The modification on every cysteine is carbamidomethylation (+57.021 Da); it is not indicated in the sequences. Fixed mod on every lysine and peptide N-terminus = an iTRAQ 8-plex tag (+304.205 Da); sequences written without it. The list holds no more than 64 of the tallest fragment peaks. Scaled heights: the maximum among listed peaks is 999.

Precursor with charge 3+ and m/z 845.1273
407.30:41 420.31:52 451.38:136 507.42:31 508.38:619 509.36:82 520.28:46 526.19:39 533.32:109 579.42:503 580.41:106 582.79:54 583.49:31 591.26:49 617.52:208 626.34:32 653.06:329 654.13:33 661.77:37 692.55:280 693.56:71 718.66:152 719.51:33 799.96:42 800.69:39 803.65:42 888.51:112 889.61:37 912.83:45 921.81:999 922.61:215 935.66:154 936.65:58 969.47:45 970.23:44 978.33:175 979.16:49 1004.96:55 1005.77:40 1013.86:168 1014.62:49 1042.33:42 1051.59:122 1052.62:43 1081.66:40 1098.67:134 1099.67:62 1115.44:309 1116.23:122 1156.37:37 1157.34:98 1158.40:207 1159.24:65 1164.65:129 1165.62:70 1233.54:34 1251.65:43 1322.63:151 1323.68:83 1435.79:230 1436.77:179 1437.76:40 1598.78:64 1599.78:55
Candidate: DLPEEYLSAIYNEIAGK - almost certain
Modifications: only the fixed ones | Neutral mass: 2532.360 Da
Peak labels:
420.31  b1
451.38  y1
508.38  y2
509.36  y2 13C
533.32  b2
579.42  y3
580.41  y3 13C
617.52  b8-H2O++
626.34  b8++
653.06  b9-H2O++
692.55  y4
693.56  y4 13C
718.66  b10++
799.96  b11++
888.51  b5
889.61  b5 13C
921.81  b13++
935.66  y6
936.65  y6 13C
978.33  b14++
1013.86  b15++
1051.59  b6
1052.62  b6 13C
1081.66  y7-NH3
1098.67  y7
1099.67  y7 13C
1164.65  b7
1165.62  b7 13C
1251.65  b8
1322.63  b9
1323.68  b9 13C
1435.79  b10
1436.77  b10 13C
1598.78  b11
1599.78  b11 13C

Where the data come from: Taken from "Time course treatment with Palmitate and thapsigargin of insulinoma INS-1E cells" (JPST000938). organism=Rattus rattus. The enzyme used for digestion was trypsin. Fragmentation by CID; spectra measured on LTQ Orbitrap Velos. Fragment tolerance: 0.5 m/z.